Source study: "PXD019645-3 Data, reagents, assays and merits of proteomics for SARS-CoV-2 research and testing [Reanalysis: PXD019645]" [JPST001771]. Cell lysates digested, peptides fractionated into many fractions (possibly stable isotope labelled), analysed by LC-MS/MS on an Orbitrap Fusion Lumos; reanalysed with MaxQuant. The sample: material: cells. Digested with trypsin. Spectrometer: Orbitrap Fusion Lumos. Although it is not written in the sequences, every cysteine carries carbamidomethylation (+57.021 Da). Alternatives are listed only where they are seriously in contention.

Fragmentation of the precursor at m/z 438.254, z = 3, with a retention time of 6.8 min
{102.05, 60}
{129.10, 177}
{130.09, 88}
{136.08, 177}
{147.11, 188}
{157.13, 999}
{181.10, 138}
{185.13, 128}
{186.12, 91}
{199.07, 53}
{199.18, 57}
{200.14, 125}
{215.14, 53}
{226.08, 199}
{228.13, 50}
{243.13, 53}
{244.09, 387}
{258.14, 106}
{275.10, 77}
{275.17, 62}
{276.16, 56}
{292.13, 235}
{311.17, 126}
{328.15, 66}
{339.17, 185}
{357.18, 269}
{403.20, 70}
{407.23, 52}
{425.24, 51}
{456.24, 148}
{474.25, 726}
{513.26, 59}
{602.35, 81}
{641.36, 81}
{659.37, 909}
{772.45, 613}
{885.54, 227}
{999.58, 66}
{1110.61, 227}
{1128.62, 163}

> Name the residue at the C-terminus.
K, that is, lysine.

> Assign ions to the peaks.
147.11 -> y1, 276.16 -> y2, 474.25 -> y4, 602.35 -> y5, 659.37 -> y6, 772.45 -> y7, 885.54 -> y8, 999.58 -> y9, 1128.62 -> y10, 185.13 -> b2, 129.10 -> y1-H2O, 130.09 -> y1-NH3, 258.14 -> y2-H2O, 456.24 -> y4-H2O, 641.36 -> y6-H2O, 1110.61 -> y10-H2O, 157.13 -> a2, 186.12 -> int. GK, 200.14 -> int. NL-CO, 215.14 -> int. IE-CO, 226.08 -> int. EN-H2O, 228.13 -> int. NL, 243.13 -> int. IE, 244.09 -> int. EN, 328.15 -> int. PTE, 339.17 -> int. IEN-H2O, 357.18 -> int. IEN, 102.05 -> imm E

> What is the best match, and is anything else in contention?
AIENLIGKPTEK (prob. 99%)

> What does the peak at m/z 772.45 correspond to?
m/z 772.45: y7, the last 7 residues (IGKPTEK), charge 1+.

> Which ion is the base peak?
The signal at m/z 157.13 corresponds to a2, namely the first 2 residues (AI), charge 1+, minus CO.